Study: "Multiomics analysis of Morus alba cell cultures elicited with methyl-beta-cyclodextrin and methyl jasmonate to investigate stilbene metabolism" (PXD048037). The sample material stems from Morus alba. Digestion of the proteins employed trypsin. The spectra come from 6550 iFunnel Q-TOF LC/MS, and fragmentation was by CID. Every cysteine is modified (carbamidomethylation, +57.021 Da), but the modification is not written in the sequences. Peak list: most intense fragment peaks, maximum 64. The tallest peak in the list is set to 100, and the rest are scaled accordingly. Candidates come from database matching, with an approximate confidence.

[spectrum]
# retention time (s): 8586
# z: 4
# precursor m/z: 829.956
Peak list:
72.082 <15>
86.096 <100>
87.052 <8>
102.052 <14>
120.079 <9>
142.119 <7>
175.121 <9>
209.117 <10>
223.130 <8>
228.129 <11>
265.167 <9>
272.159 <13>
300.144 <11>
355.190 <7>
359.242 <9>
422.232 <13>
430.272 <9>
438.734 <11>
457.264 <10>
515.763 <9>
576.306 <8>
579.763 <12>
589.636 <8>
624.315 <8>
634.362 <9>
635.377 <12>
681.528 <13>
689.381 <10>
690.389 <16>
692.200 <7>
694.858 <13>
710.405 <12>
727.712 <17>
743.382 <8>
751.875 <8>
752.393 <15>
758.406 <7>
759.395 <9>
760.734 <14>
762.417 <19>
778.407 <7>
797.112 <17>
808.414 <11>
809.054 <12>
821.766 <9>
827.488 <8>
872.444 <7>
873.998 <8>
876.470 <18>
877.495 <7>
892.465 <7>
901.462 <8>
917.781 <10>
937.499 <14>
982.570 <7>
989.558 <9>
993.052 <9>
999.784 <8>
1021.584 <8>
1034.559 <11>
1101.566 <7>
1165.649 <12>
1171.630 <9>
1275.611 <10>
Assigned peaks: [(86.096, "imm. L/I"), (762.417, "y7+"), (876.470, "y8+"), (72.082, "imm. V"), (272.159, "SAL internal"), (438.734, "y8++"), (1034.559, "b19-H2O++"), (457.264, "LTIE internal"), (175.121, "y1+"), (359.242, "y3+"), (430.272, "y4+"), (120.079, "imm. F"), (515.763, "b9++"), (989.558, "y9+"), (993.052, "b18++"), (634.362, "y6+"), (576.306, "b5+"), (758.406, "b13++"), (892.465, "b16-NH3++"), (1101.566, "y10-NH3+")]
Candidates, best first:
- IPEVHIPEDPFLQVVSALTIEINQGFAALR - 90%
Modified residues: none; Calculated monoisotopic mass: 3315.7867 Da; Intensity explained: 40%; Backbone bonds with an ion: 11 of 29; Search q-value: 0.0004; From protein: Reticulon-like protein (L484_022471, W9REA6); Measured neutral mass: 3315.795 Da; Stretches of unproven order: I1-H5, I6-D9, P10-Q13, V14-L18, T19-E21, G25-F26, A28-L29